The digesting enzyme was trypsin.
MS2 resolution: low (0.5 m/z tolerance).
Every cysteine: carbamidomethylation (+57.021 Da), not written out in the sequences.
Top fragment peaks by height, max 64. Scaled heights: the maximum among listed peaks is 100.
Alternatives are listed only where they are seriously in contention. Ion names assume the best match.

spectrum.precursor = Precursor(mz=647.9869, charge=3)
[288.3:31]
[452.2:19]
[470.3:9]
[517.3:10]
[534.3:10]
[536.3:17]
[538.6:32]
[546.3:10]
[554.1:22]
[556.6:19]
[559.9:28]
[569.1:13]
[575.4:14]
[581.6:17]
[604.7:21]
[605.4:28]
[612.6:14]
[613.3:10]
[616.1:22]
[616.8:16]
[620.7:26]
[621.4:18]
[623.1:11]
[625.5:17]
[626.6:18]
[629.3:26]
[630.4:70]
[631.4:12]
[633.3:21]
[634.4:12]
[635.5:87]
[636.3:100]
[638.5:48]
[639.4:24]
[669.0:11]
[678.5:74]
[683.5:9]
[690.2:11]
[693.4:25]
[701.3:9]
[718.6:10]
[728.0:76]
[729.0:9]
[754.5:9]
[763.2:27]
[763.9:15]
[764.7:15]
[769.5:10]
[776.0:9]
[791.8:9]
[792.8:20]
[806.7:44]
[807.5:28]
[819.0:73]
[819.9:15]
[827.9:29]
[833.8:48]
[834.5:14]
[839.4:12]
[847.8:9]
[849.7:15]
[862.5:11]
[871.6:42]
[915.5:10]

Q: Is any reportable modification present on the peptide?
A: None to report.

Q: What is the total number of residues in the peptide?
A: Residues: 16.

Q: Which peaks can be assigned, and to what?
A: 288.3 -> y2, 546.3 -> y4, 693.4 -> y5, 806.7 -> y6, 536.3 -> y8 2+, 678.5 -> y10 2+, 728.0 -> y11 2+, 538.6 -> y13 3+, 569.1 -> b10 2+, 625.5 -> b11 2+, 827.9 -> b14 2+, 470.3 -> b5-H2O, 819.0 -> b14-H2O 2+, 871.6 -> y14 2+ or b8

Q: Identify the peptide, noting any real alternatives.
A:
1) EAESAVFHHQLFEELR [secure]